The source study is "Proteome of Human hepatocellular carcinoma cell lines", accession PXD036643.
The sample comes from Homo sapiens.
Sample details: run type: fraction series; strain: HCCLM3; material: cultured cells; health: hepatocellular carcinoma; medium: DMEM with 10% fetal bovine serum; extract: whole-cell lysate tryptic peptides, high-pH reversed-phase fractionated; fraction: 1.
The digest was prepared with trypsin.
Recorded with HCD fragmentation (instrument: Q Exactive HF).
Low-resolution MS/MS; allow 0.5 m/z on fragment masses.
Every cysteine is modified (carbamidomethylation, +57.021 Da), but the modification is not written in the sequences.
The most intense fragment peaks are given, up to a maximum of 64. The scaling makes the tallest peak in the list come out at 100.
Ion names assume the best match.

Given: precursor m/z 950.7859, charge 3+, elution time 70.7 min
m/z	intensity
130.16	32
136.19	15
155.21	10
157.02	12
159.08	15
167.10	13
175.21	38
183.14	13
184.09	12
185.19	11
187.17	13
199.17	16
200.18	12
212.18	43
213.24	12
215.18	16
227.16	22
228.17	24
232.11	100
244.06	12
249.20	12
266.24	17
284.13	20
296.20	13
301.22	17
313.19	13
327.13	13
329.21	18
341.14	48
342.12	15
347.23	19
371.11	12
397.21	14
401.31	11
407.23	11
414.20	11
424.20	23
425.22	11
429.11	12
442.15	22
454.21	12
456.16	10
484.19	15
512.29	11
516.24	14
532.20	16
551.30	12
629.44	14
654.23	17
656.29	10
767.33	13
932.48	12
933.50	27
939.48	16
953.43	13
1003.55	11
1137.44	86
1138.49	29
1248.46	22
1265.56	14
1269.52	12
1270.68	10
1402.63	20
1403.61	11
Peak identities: [(175.21, "y1+"), (232.11, "y2+"), (347.23, "y3+"), (654.23, "y5+"), (767.33, "y6+"), (953.43, "y7+"), (1137.44, "y9+"), (1265.56, "y10+"), (1402.63, "y11+"), (414.20, "b4+"), (136.19, "imm Y"), (159.08, "imm W"), (1138.49, "y9+ isotope"), (1403.61, "y11+ isotope")]
Peptide matches:
1. TTPNETISTLNLYHQPSWIFCN[+0.9840]GR (90%)
PTMs: deamidation on N22; Chemical formula: C126H188N34O40S; Precursor error: -2.9 ppm; Intensity explained: 33%; Backbone bonds with an ion: 10 of 23; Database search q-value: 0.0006; Protein's organism: Homo sapiens; Measured neutral mass: 2849.336 Da; Residues the ladder does not order: T1-N4, E5-Y13, P16-S17, F20-C21